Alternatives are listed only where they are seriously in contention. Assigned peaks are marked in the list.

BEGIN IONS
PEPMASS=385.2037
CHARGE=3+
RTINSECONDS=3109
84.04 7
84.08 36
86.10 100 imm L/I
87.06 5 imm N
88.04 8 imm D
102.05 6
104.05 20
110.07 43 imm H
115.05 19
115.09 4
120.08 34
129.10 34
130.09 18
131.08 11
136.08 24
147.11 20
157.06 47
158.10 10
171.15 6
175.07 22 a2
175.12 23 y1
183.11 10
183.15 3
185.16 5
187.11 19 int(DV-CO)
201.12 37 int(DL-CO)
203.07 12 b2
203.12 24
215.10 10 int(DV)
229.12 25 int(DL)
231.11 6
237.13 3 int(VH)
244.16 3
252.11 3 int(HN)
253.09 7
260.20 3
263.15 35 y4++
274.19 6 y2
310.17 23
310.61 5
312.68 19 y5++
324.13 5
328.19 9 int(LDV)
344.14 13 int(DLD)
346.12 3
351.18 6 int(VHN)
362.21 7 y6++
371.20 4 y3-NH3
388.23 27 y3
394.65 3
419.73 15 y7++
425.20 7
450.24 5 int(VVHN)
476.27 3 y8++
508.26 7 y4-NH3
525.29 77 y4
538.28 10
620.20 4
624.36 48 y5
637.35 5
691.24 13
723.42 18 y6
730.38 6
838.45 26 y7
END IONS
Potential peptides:
1. SDLDVVHNVR [99%]
Elemental formula: C48H80N16O17
Theoretical neutral mass: 1152.5887 Da
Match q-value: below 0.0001
Protein match: long-chain-fatty-acid--CoA ligase (MEDL_45901, A0A8S3TID8)
Taxon: Mytilus edulis
Precursor neutral mass: 1152.589 Da
Stretches of unproven order: S1-D2

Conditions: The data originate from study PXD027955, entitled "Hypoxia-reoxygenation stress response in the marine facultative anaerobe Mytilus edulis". The sample material stems from Mytilus edulis. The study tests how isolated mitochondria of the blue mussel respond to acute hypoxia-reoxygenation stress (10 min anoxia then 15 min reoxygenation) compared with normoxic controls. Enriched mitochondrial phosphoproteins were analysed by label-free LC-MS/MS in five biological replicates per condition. Sample conditions: material: digestive gland mitochondria; extract: phosphoprotein enrichment; treatment: hypoxia-reoxygenation (10 min anoxia, 15 min reoxygenation). The proteins were cleaved with trypsin. Spectrometer: Q Exactive.